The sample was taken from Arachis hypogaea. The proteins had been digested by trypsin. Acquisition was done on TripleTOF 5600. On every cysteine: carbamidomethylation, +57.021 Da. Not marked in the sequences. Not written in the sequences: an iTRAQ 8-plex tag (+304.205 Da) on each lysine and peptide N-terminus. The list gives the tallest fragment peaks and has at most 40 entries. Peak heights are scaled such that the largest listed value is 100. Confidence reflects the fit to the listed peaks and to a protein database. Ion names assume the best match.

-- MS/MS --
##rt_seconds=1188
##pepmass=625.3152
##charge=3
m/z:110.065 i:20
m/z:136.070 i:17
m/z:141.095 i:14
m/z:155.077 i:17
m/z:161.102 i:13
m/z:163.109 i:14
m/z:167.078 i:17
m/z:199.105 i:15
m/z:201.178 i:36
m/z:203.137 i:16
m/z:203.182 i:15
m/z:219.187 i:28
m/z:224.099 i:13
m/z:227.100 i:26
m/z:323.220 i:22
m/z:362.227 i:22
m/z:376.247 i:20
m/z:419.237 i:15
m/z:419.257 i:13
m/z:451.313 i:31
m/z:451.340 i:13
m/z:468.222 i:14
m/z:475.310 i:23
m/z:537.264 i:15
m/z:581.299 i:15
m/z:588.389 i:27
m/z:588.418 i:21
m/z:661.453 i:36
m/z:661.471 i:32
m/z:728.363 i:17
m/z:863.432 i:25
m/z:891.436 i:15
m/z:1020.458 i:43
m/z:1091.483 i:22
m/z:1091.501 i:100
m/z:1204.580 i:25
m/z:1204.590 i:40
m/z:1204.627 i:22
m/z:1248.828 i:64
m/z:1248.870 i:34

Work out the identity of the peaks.
y2 203.137; b1 419.257; b4 728.363; b5 891.436; b6 1020.458; b7 1091.501; b8 1204.590; a5 863.432

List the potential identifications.
NHDGYEALPSGPELA (99%)

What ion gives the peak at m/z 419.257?
The ion observed at m/z 419.257 is b1. It represents the first residue (N), charge 1+.

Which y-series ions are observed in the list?
y2.